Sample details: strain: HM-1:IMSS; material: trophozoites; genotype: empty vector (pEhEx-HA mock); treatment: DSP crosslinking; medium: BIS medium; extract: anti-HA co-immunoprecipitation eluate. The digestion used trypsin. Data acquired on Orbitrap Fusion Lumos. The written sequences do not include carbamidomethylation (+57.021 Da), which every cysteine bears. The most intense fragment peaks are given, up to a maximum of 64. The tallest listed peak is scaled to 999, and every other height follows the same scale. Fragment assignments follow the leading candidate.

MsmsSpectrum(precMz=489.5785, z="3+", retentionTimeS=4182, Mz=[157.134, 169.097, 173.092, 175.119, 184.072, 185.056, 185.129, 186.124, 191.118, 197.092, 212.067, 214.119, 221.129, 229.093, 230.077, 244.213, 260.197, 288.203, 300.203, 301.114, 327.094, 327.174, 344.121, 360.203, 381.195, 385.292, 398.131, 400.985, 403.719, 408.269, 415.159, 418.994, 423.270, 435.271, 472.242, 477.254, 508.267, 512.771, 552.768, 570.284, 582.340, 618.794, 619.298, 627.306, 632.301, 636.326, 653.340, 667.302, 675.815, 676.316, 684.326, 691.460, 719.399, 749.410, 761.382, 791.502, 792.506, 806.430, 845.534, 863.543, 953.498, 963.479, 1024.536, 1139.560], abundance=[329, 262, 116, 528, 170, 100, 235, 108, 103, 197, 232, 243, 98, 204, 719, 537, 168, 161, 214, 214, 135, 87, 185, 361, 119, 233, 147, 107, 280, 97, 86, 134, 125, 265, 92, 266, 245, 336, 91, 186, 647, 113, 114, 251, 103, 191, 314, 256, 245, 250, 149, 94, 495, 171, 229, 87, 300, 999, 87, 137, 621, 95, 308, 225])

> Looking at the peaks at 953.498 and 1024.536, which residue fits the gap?
gap=71.038; residue=alanine (A); residue mass=71.037

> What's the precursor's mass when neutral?
Multiplying (m/z − 1.00728) by 3 gives a neutral mass of 1465.714 Da.

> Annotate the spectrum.
y1 at 175.119; y2 at 288.203; y3 at 435.271; y4 at 582.340; y5 at 719.399; y5^2+ at 360.203; y6 at 806.430; y6^2+ at 403.719; y7 at 953.498; y7^2+ at 477.254; y8 at 1024.536; y8^2+ at 512.771; y9 at 1139.560; y9^2+ at 570.284; y10^2+ at 627.306; y11^2+ at 684.326; b2 at 214.119; y10-NH3^2+ at 618.794; y11-NH3^2+ at 675.815; b2-NH3 at 197.092; a2 at 186.124; NN internal at 229.093; ND internal at 230.077; NDA internal at 301.114; NND internal at 344.121; NNDA internal at 415.159; y10-NH3^2+ isotope at 619.298; y11-NH3^2+ isotope at 676.316

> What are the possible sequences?
VNNDAFSHFFLR, probability 99%

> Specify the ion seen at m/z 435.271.
What appears at m/z 435.271 is y3, namely the last 3 residues (FLR), charge 1+.

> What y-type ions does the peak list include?
y1, y2, y3, y4, y5, y6, y7, y8, y9, y10 and y11.

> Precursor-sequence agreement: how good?
By calculation the m/z is 489.5774, which means an error of +2.3 ppm.